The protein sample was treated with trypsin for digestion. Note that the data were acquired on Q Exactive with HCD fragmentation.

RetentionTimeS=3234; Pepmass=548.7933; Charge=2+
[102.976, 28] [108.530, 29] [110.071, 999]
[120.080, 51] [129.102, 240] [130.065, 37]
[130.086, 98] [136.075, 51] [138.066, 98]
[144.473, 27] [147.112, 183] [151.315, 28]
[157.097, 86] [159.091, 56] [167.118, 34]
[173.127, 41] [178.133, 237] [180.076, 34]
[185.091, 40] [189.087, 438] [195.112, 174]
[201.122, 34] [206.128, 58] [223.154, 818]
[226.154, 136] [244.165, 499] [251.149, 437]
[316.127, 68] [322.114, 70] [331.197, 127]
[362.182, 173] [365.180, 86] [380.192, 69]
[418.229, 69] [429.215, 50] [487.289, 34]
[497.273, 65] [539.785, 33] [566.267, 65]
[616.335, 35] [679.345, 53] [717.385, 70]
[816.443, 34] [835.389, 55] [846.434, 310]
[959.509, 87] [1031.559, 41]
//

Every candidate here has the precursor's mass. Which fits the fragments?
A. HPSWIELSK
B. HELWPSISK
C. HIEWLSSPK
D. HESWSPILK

It is C, HIEWLSSPK.

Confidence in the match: 0.99
Explained peaks: 147.112 is y1; 244.165 is y2; 331.197 is y3; 418.229 is y4; 717.385 is y6; 846.434 is y7; 959.509 is y8; 251.149 is b2; 380.192 is b3; 566.267 is b4; 679.345 is b5; 129.102 is y1-18; 130.086 is y1-17; 226.154 is y2-18; 362.182 is b3-18; 223.154 is a2; 539.785 is parent-18(2+); 157.097 is int SP-28; 173.127 is int LS-28; 185.091 is int SP; 201.122 is int LS; 316.127 is int EW; 429.215 is int IEW; 110.071 is Imm-H; 159.091 is Imm-W